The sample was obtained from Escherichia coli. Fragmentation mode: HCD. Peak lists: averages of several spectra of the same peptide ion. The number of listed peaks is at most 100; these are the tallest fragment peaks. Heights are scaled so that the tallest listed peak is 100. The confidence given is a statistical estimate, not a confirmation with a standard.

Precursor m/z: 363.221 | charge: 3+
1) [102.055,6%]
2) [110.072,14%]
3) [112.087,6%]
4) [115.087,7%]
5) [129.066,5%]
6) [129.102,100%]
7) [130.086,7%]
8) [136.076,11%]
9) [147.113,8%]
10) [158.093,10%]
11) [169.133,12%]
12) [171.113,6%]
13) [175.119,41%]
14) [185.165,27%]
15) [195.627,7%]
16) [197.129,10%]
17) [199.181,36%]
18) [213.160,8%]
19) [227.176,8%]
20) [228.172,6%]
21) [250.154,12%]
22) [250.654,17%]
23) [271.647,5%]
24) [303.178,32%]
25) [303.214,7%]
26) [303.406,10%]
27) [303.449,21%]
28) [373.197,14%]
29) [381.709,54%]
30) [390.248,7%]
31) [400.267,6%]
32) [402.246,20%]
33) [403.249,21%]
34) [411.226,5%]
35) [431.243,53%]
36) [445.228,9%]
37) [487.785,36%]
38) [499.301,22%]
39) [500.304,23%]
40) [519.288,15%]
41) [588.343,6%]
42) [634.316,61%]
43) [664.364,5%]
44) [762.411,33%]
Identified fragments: 175.12 y1 +R | 303.21 y2 +K | 390.25 y3 +S | 195.63 y3 2+ | 519.29 y4 +E | 634.32 y5 +D | 762.41 y6 +K | 381.71 y6 2+ | 431.24 y7 2+ +V | 487.79 y8 2+ +L | 227.18 b2 +IL | 158.09 y1-NH3 | 373.20 y6-NH3 2+ | 199.18 a2 | 185.17 int(LV-CO) | 213.16 int(LV) | 228.17 int(VK) | 102.06 Imm-E | 112.09 Imm-R-NH3
Candidates, best first:
- ILVKDESKR, probability 99%
Formula: C47H86N14O15
Protein: Diaminopropionate ammonia-lyase (ygeX, P66899)
Residues: 62-70
Order not fixed by the main ion series: none